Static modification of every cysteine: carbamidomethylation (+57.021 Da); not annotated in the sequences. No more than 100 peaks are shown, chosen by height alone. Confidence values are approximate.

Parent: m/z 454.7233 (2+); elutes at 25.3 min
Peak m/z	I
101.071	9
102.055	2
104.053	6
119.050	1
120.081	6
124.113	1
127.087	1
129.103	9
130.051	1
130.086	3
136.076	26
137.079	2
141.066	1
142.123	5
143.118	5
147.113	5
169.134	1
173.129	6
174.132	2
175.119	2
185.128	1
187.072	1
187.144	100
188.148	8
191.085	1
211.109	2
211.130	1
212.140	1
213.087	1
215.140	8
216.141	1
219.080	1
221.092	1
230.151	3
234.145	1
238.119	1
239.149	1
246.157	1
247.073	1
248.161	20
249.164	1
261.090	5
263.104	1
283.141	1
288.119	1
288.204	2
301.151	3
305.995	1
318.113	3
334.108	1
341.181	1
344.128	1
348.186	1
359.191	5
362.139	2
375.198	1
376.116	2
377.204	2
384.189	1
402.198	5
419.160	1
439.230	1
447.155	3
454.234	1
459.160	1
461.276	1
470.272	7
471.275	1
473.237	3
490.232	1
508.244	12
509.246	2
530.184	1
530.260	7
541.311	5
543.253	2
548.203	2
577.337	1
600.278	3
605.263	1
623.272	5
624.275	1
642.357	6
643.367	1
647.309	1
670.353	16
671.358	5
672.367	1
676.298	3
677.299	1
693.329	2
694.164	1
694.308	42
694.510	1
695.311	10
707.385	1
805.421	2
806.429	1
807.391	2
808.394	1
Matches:
* TIADMETK	almost certain, 99%
PTMs: none | Mass error: -0.0 ppm | Matched intensity: 62% | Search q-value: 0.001 | Source protein: Acyl-CoA dehydrogenase, short-chain specific (acdB, Q188I5) | Protein positions: 282-289 | Species: Clostridioides difficile | Precursor neutral mass: 907.432 Da | Order taken from the database: none
Peak annotations:
102.055 Imm-E
104.053 Imm-M
129.103 y1-H2O
130.086 y1-NH3
147.113 y1
185.128 int(IA)
187.072 int(AD)
187.144 a2
188.148 a2 M+1
215.140 b2
216.141 b2 M+1
219.080 int(DM-CO)
230.151 y2-H2O
247.073 int(DM)
248.161 y2
249.164 y2 M+1
261.090 int(ME)
318.113 int(ADM)
344.128 int(MET-H2O)
359.191 y3-H2O
362.139 int(MET)
376.116 int(DME)
377.204 y3
447.155 int(ADME)
490.232 y4-H2O
508.244 y4
509.246 y4 M+1
605.263 y5-H2O
623.272 y5
624.275 y5 M+1
676.298 y6-H2O
677.299 y6-H2O M+1
694.308 y6
695.311 y6 M+1
807.391 y7
808.394 y7 M+1

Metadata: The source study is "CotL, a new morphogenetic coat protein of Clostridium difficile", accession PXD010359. The sample under study is from Clostridioides difficile 630. The sample: strain: 630; material: spores; extract: total spore proteins, urea 8 M. Proteolytic enzyme: trypsin. Data were collected with HCD fragmentation on Q Exactive HF.